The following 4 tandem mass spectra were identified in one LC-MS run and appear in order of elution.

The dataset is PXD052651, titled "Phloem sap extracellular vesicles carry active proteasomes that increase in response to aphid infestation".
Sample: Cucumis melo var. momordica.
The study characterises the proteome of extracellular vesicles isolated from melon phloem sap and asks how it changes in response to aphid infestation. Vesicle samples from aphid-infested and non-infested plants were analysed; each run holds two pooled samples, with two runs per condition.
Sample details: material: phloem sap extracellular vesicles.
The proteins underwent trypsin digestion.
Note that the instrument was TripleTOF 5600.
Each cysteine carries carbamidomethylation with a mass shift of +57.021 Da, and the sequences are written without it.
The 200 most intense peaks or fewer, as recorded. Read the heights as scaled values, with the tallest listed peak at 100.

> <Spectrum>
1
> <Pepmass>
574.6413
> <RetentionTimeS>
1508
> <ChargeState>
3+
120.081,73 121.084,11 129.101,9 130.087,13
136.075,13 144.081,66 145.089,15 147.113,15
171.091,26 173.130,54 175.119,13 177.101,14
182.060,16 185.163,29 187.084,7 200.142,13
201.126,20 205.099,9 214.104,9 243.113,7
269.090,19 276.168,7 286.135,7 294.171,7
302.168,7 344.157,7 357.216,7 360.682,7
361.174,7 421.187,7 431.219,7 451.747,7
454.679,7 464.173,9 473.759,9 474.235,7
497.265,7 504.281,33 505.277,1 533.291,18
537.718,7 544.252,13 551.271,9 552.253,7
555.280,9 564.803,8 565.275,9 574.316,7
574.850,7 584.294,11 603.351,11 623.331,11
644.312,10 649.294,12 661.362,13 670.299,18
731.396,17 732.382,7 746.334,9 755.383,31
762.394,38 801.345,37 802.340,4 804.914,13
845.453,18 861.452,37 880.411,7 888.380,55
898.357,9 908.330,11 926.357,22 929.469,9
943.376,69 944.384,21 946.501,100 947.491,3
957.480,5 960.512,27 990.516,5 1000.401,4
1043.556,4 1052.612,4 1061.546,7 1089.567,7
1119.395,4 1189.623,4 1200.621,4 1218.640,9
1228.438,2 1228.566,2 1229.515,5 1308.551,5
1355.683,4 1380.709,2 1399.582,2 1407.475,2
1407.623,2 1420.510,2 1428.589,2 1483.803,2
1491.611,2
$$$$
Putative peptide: IVGPHEVEVTQLDGTK
Est. probability: 0.99
Formula: C75H124N20O26 | Protein: Glutathione reductase (E5676_scaffold434G002600, A0A5A7U178) | Protein's organism: Cucumis melo
Assigned peaks: y1 = 147.113, y5 = 533.291, y6 = 661.362, y7 = 762.394, y9 = 990.516, y10 = 1089.567, y11 = 1218.640, y12 = 1355.683, y14(2+) = 755.383, y15(2+) = 804.914, b8 = 861.452, b8(2+) = 431.219, b9 = 960.512, b10 = 1061.546, b11 = 1189.623, y1-H2O = 129.101, y1-NH3 = 130.087, y11-H2O = 1200.621, b10-H2O = 1043.556, a2 = 185.163, GPHE internal = 421.187

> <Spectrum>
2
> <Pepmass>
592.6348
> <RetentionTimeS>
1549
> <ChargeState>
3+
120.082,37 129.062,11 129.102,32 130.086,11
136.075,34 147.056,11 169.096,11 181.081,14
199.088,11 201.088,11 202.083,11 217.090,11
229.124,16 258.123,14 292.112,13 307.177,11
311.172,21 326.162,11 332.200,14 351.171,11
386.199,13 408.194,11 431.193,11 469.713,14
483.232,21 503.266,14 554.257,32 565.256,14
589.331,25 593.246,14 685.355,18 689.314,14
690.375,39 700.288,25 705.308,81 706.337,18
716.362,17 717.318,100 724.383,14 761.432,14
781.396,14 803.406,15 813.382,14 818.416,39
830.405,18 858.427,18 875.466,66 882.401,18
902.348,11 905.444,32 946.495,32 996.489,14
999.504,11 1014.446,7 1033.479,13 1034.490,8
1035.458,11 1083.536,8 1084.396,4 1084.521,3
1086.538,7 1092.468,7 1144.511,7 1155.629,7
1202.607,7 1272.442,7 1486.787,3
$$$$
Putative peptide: NPNVEYIAGGATQNSIK
Est. probability: 0.90
Formula: C76H122N22O27 | Protein: Adenosine kinase (E5676_scaffold352G002590, A0A5A7TPJ2) | Protein's organism: Cucumis melo
Assigned peaks: y5 = 589.331, y6 = 690.375, y9 = 875.466, y10 = 946.495, b5 = 554.257, b6 = 717.318, b7 = 830.405, y1-H2O = 129.102, y1-NH3 = 130.086, y9-NH3 = 858.427, b4-NH3 = 408.194, b6-NH3 = 700.288, b7-NH3 = 813.382, PNV internal = 311.172, PNVEYI internal = 716.362, imm. Y = 136.075

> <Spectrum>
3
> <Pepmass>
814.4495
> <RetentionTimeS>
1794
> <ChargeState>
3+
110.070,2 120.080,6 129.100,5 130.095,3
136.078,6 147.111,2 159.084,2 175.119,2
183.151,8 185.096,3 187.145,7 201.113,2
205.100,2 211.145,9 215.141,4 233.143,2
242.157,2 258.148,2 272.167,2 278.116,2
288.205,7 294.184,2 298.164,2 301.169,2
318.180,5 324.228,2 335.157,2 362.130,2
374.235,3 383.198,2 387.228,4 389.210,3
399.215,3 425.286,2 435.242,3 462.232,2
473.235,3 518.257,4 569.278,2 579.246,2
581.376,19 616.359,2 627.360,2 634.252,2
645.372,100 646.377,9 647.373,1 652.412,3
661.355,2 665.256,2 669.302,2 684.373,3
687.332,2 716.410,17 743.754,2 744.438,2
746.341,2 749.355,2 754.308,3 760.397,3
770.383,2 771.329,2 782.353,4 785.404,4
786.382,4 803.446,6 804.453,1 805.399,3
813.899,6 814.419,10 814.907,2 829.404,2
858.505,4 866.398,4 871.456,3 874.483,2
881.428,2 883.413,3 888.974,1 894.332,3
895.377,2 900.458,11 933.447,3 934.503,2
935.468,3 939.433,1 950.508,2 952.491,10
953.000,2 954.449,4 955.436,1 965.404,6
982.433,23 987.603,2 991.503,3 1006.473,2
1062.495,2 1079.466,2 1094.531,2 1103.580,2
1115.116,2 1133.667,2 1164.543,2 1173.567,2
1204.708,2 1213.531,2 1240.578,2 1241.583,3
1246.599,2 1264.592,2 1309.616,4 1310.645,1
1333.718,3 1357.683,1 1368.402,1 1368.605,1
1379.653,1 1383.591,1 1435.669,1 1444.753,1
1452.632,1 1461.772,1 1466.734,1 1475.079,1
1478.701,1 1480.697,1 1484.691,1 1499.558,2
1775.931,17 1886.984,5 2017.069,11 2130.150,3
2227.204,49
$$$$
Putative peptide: LTPLLQGEQQEAFKNKIEGAVK
Est. probability: 0.90
Formula: C109H181N29O34 | Protein: Translationally-controlled tumor protein homolog (E5676_scaffold209G001090, A0A5A7U7F8) | Protein's organism: Cucumis melo
Assigned peaks: y1 = 147.111, y4 = 374.235, y6 = 616.359, y8 = 858.505, y10 = 1133.667, y11 = 1204.708, y16 = 1775.931, y17(2+) = 952.491, y18 = 2017.069, y19 = 2130.150, y20 = 2227.204, b2 = 215.141, y13-NH3 = 1444.753, y17-NH3 = 1886.984, b3-H2O = 294.184, a2 = 187.145, PLL internal = 324.228, imm. F = 120.080, y17(2+)+i = 953.000

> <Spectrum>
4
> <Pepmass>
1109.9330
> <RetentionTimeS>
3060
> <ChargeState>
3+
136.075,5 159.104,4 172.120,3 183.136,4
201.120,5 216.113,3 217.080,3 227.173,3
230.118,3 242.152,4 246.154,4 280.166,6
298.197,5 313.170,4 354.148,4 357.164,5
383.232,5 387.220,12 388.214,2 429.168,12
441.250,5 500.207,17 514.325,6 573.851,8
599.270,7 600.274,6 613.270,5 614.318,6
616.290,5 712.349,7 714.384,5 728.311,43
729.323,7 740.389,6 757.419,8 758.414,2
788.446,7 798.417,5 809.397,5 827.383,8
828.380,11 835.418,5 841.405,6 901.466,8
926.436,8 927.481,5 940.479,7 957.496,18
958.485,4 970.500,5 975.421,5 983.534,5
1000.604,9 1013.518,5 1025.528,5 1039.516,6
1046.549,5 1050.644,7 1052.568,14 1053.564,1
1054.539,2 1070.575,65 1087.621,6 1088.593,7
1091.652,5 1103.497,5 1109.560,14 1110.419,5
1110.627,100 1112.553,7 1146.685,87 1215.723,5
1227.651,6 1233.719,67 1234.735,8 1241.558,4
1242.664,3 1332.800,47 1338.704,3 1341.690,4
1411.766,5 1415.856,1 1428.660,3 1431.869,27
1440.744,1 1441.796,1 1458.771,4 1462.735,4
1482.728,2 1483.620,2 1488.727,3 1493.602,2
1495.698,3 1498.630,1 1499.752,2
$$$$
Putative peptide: IVSTLNEAEIPSEDAVEVVVSPPFVFLSLVK
Est. probability: 0.90
Formula: C154H247N33O48 | Protein: Triosephosphate isomerase, cytosolic (E5676_scaffold83G00620, A0A5A7TEK6) | Protein's organism: Cucumis melo
Assigned peaks: y10 = 1146.685, y10(2+) = 573.851, y11 = 1233.719, y12 = 1332.800, y13 = 1431.869, b5 = 514.325, b7 = 757.419, b9 = 957.496, b10 = 1070.575, y11-H2O = 1215.723, b4-H2O = 383.232, b7-NH3 = 740.389, b9-NH3 = 940.479, b10-H2O = 1052.568, PPFV internal = 441.250, PSEDAV internal = 599.270, b10-H2O+i = 1053.564